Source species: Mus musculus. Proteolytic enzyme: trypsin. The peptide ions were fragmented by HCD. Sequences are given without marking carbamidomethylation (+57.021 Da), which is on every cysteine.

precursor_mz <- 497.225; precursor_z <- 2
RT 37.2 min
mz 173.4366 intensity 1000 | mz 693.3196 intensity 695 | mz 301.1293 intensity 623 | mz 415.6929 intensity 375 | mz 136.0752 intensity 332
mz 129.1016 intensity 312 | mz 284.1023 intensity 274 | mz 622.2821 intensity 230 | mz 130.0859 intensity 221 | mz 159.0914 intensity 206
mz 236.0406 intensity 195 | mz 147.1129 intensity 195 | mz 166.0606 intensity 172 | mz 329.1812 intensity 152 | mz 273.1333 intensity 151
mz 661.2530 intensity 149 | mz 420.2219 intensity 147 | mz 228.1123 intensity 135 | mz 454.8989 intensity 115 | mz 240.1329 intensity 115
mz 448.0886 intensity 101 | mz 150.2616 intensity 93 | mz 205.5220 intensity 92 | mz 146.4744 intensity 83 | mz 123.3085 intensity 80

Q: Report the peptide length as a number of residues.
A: Residue count: 8.

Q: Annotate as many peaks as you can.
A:
m/z 147.1129: y1 +K
m/z 420.2219: y3 +SW
m/z 622.2821: y5 +SD
m/z 693.3196: y6 +A
m/z 415.6929: y7 2+ +H
m/z 301.1293: b2 +YH
m/z 661.2530: b6
m/z 129.1016: y1-H2O
m/z 130.0859: y1-NH3
m/z 273.1333: a2
m/z 136.0752: Y immonium
m/z 159.0914: W immonium

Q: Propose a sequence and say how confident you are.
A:
#1 YHASDSWK, probability 99%

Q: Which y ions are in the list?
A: y1, y3, y5, y6 and y7.

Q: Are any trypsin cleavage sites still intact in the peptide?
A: No.

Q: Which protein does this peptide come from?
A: Spermatogenesis-associated protein 1 (Spata1, Q9D5R4), residues 314 to 321.

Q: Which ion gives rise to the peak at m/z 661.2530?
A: m/z 661.2530 is labelled b6, which refers to the first 6 residues (YHASDS), charge 1+.